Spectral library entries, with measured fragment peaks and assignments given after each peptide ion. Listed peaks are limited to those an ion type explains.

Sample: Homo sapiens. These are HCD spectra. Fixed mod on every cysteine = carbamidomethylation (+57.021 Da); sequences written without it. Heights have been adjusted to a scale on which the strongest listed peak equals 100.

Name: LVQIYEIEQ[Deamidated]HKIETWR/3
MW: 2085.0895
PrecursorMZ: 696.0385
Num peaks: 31
110.072 12 immonium H
136.076 26 immonium Y
159.092 10 immonium W
175.119 12 y1
185.165 97 a2
213.160 49 b2
214.156 25 internal QI-CO
228.133 8 internal VQ
242.150 7 internal QI
265.117 8 internal YE-CO
293.114 22 internal YE
341.218 57 b3
462.246 11 y3
485.268 8 y7^2
519.282 22 internal IYEI
591.292 30 y4
614.310 23 y9^2
619.315 51 b10-NH3^2
670.852 45 y10^2
704.373 26 y5
726.362 11 y11-H2O^2
735.375 13 y11^2
735.873 23 y11^2 13C
816.905 100 y12^2
873.447 72 y13^2
928.472 29 y14-H2O^2
928.964 72 y14-NH3^2
937.479 56 y14^2
969.523 33 y7
987.016 10 y15^2
1098.567 10 y8
Confidence: 0.99

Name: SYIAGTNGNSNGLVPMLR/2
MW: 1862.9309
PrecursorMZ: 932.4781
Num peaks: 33
136.077 2 immonium Y
175.120 6 y1
185.130 1 internal IA
223.110 14 a2
251.105 23 b2
288.206 3 y2
346.179 1 b3-H2O
348.194 1 internal YIA
364.190 14 b3
419.246 2 y3
435.226 3 b4
499.276 3 y4-NH3
516.301 100 y4
615.370 15 y5
728.455 2 y6
741.881 1 y15-H2O^2
742.379 2 y15-NH3^2
750.882 1 y15^2
785.474 9 y7
899.521 6 y8
986.552 9 y9
1100.591 5 y10
1157.619 12 y11
1254.635 2 y12-NH3
1271.664 12 y12
1331.632 1 b14-NH3
1372.719 5 y13
1411.714 2 y14-H2O
1412.703 4 y14-NH3
1429.734 14 y14
1482.762 1 y15-H2O
1483.758 2 y15-NH3
1500.771 9 y15
Confidence: 0.99

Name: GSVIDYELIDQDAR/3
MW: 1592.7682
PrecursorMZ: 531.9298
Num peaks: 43
117.066 2 a2
136.076 12 immonium Y
145.061 3 b2
158.092 2 y1-NH3
175.119 9 y1
215.139 2 internal EL-CO
226.118 20 b3-H2O
229.116 6 internal ID
243.133 2 internal EL
244.093 3 internal DQ
244.129 9 b3
246.156 47 y2
251.102 14 internal DY-CO
265.118 3 internal YE-CO
279.097 9 internal DY
293.113 9 internal YE
294.122 3 y5-NH3^2
302.637 3 y5^2
328.187 3 internal VID
329.220 3 a4
344.155 2 y3-NH3
357.213 3 b4
359.120 2 internal DQD
361.183 11 y3
392.183 3 internal IDY
406.197 4 internal YEL
408.140 14 internal DYE
454.231 4 b5-H2O
472.212 7 y4-NH3
489.241 32 y4
521.224 12 internal IDYE
586.254 2 y5-H2O
587.242 5 y5-NH3
604.268 100 y5
617.297 3 b6-H2O
717.352 45 y6
746.337 8 b7-H2O
830.437 21 y7
859.420 3 b8-H2O
941.475 2 y8-H2O
959.477 6 y8
1122.544 4 y9
1237.571 5 y10
Confidence: 0.99

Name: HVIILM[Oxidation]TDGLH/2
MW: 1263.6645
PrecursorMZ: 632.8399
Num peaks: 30
110.072 89 immonium H
138.066 6 y1-H2O
156.077 63 y1
185.165 4 internal VI-CO
209.140 100 a2
213.159 3 internal VI
237.134 82 b2
326.182 16 y3
332.208 28 b3-H2O
350.219 28 b3
435.309 4 a4
441.209 4 y4
463.302 10 b4
542.256 9 y5
576.386 5 b5
600.840 6 p-CH4SO^2
601.343 6 p-CH4SO^2 13C
625.294 8 y6-CH4SO
689.292 7 y6
738.378 7 y7-CH4SO
802.375 11 y7
851.459 10 y8-CH4SO
915.460 11 y8
964.546 27 y9-CH4SO
996.523 5 b9
1010.528 5 y9-H2O
1028.544 30 y9
1063.608 6 y10-CH4SO
1109.601 5 b10
1127.615 5 y10
Confidence: 0.99